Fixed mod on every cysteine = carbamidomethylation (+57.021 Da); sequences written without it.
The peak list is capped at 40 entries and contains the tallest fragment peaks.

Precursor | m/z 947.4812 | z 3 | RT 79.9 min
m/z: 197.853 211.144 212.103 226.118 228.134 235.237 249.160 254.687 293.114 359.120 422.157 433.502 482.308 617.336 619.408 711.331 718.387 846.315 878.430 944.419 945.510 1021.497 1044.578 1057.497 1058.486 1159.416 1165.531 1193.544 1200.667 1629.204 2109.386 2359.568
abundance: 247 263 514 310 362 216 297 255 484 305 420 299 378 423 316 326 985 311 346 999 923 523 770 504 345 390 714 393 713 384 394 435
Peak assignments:
617.34	y(5)
718.39	y(6)
945.51	y(8)
1044.58	y(9)
1200.67	y(11)
711.33	b(6)
1021.50	b(9)
422.16	int. YEE
Hits:
  ETETHIPNVYEEVVGVVNITTLNNR: 0.90
Mods: none
Elemental formula: C123H198N34O43
Calculated mass: 2839.4352 Da
Precursor mass error: -4.7 ppm
Bonds covered: 7 of 24
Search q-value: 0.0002
Protein: Major vault protein (RRG08_024695, A0AAE0YF41)
Residues: 259-283

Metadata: The sample originates from Elysia crispata. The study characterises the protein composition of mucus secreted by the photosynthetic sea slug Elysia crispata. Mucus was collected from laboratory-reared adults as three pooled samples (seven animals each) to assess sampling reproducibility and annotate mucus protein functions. Proteins were proteolysed with trypsin. Recorded with HCD fragmentation (instrument: Q Exactive).